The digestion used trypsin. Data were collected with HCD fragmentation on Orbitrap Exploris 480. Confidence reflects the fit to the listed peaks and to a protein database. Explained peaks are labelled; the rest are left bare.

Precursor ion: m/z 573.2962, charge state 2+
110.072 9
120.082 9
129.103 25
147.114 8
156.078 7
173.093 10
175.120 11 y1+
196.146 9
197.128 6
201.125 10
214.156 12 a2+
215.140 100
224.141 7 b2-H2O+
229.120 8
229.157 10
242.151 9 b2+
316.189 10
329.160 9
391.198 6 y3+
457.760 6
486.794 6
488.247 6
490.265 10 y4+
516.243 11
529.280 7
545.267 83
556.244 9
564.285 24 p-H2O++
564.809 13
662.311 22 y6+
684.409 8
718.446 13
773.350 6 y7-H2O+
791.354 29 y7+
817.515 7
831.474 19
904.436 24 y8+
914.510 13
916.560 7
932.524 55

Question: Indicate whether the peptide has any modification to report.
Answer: Negative.

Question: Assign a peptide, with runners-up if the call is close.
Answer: {"QLIEGDVTDR": "99%"}

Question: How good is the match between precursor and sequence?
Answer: With a calculated m/z of 573.2935, the error comes to +4.7 ppm.

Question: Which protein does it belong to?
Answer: Predicted transcriptional regulator with C-terminal CBS domains (SAMN02745219_02273, A0A1M6ICU8, Desulfofundulus thermosubterraneus), residues 61 to 70.

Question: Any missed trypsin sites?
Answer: Zero missed sites.